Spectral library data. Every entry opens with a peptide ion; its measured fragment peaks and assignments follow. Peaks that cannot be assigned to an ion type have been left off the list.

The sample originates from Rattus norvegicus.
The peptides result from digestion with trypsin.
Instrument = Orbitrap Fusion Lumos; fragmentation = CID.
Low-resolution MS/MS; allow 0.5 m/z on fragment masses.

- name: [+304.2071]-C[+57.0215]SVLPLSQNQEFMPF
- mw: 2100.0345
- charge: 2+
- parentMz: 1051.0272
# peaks
1. (764.44, 100) = b4
2. (1838.86, 77) = b13
3. (1337.62, 41) = y11
4. (974.71, 35) = b6
5. (1839.86, 34) = b13 13C
6. (651.34, 20) = b3
7. (975.61, 18) = b6 13C
8. (1338.64, 17) = y11 13C
9. (1127.47, 15) = y9
10. (1707.85, 15) = b12
11. (765.39, 15) = b4 13C
12. (1189.67, 10) = b8
13. (1042.20, 10) = p-H2O^2
14. (465.29, 9) = b1
15. (1450.71, 7) = y12
16. (394.26, 7) = y3
17. (1040.52, 7) = y8
18. (912.51, 6) = y7
19. (1708.88, 6) = b12 13C
20. (1431.68, 5) = b10
21. (1560.81, 5) = b11
22. (1303.61, 5) = b9
Est. probability: 0.99

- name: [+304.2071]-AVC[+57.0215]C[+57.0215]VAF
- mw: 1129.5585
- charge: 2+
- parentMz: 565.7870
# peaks
1. (894.46, 100) = b5
2. (556.92, 75) = p-H2O^2
3. (237.18, 40) = y2
4. (795.33, 21) = b4
5. (475.30, 18) = b2
6. (895.49, 16) = b5 13C
7. (965.54, 15) = b6
8. (796.38, 7) = b4 13C
Est. probability: 0.98